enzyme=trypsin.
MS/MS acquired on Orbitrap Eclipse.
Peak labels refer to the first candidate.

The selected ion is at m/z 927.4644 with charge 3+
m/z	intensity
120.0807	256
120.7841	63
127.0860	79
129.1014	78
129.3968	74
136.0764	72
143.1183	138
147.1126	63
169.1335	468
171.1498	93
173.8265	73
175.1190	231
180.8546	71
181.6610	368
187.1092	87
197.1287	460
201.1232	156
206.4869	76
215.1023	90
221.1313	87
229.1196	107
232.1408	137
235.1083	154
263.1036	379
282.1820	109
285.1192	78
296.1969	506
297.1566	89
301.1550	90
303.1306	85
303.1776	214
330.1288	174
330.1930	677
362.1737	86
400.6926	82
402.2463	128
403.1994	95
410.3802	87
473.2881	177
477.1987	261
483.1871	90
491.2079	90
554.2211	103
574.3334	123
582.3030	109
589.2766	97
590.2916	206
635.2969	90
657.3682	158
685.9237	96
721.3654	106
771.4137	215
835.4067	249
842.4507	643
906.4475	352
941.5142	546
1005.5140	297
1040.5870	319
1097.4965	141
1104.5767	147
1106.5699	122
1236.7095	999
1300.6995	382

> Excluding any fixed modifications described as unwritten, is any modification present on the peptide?
Yes. Reportable: oxidation on M22.

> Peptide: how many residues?
Peptide length = 28 residues.

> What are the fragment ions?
[(175.12, "y1 +R"), (232.14, "y2 +G"), (303.18, "y3 +A"), (402.25, "y4 +V"), (473.29, "y5 +A"), (574.33, "y6 +T"), (721.37, "y7 +M[+15.9949]"), (835.41, "y8 +N"), (906.45, "y9 +A"), (1005.51, "y10 +V"), (1104.58, "y11 +V"), (1300.70, "y13 +PV"), (263.10, "b2 +FD"), (362.17, "b3 +V"), (477.20, "b4 +D"), (590.29, "b5 +L"), (657.37, "y7-CH4SO"), (771.41, "y8-CH4SO"), (842.45, "y9-CH4SO"), (941.51, "y10-CH4SO"), (1040.59, "y11-CH4SO"), (1236.71, "y13-CH4SO"), (235.11, "a2"), (296.20, "internal PVV"), (303.13, "internal GSGT"), (330.13, "internal DVD"), (120.08, "Imm-F")]

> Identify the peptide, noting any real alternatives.
FDVDLSTADGSGTTIPVVVANM[+15.9949]TAVAGR (99%)